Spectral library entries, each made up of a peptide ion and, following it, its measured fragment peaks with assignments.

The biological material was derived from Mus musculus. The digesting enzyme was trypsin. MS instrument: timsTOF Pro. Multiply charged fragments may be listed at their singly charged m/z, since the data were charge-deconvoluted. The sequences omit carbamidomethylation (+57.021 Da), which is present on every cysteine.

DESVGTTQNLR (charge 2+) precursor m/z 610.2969
217.076	2
245.079	3 [b2+]
288.082	2
308.127	1
314.099	8 [b3-H2O+]
314.165	1
323.175	1
331.196	1
332.112	5 [b3+]
385.170	3
385.204	1
386.207	2 [y7-H2O++]
386.711	4
395.151	2
402.244	2 [y3+]
411.197	2
421.174	2
444.751	4 [y8++]
449.707	1
461.168	1
471.194	1
488.261	2 [y9++]
489.193	1
512.297	2 [y4-H2O+]
530.302	4 [y4+]
534.761	3
556.265	1
562.304	2
567.217	2
587.286	1
588.811	2
601.296	2 [p-H2O++]
631.349	8 [y5+]
632.364	4
674.267	2
687.299	1
689.309	2
702.422	1
705.332	3
714.383	1 [y6-H2O+]
732.402	17 [y6+]
747.392	1
754.391	3
771.409	7 [y7-H2O+]
773.361	1
773.425	2
789.421	100 [y7+]
805.345	2
820.369	9
826.360	1
827.383	2
872.402	3
888.386	12
888.491	19 [y8+]
890.385	7
896.857	1
957.505	2 [y9-H2O+]
975.521	22 [y9+]
994.453	7
1044.483	1
1184.580	1
1203.598	2
1218.578	34
1221.619	1
Posterior probability: 0.99

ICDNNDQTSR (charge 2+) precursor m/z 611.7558
246.124	2 [a2+]
257.093	2
262.149	3 [y2+]
274.119	6 [b2+]
276.063	4 [CD internal]
298.135	1
363.195	11 [y3+]
389.145	6 [b3+]
390.105	3 [CDN internal]
458.173	2
459.131	2
474.230	3 [y4-NH3+]
475.199	1 [y8++]
487.120	1
491.254	16 [y4+]
504.147	3 [CDNN internal]
571.247	1
572.215	2
585.122	1
588.273	1 [y5-H2O+]
602.150	4
608.285	1
617.232	2 [b5+]
619.173	4
650.285	1
686.273	2
703.297	4 [y6-NH3+]
713.182	1
715.236	2 [b6-NH3+]
720.325	24 [y6+]
730.206	1
732.261	3 [b6+]
749.289	1
799.339	1
816.361	1 [y7-H2O+]
817.341	7 [y7-NH3+]
834.368	39 [y7+]
845.339	2
860.318	1 [b7+]
897.326	2
915.343	3
932.370	14 [y8-NH3+]
949.396	97 [y8+]
960.366	7
1018.417	2
1040.322	3
1057.358	4
1074.375	11
1091.412	2 [y9-H2O+]
1092.399	41 [y9-NH3+]
1109.424	100 [y9+]
1119.411	1
1120.394	4
1160.462	4
1170.445	2
1177.489	6
1187.465	6
1205.483	16
1210.552	14
1221.593	1
1492.451	1
Posterior probability: 0.99